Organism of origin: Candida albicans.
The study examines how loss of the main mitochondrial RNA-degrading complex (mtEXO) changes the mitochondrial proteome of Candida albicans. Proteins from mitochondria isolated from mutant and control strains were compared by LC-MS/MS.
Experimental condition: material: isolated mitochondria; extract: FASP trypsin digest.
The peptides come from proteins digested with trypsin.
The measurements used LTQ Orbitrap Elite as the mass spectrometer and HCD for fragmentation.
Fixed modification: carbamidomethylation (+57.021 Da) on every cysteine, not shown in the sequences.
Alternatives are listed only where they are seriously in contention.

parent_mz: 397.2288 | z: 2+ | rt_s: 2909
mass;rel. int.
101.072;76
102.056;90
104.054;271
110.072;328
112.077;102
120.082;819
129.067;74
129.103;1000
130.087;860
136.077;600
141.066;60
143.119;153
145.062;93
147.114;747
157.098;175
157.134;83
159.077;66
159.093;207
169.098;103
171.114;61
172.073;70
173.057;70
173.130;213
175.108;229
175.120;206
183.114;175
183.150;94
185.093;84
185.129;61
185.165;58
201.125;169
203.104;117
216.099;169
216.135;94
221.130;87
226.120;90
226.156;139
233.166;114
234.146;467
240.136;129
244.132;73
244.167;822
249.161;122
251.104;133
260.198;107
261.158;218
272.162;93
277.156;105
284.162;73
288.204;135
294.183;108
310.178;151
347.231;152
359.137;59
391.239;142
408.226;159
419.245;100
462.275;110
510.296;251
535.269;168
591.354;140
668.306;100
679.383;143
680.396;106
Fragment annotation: 120.08: imm F, 129.10: y1-H2O+, 130.09: y1-NH3+, 147.11: y1+, 175.11: a2+, 185.09: b2-H2O+, 203.10: b2+, 226.16: y2-H2O+, 244.17: y2+, 391.24: y3+, 591.35: y5+
Best hit: TTSLFPK, probability 95%
Molecular formula: C37H60N8O11 | Monoisotopic mass: 792.4382 Da | Precursor mass error: +6.2 ppm | Bonds covered: 4 of 6 | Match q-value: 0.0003 | Residues the ladder does not order: S3-L4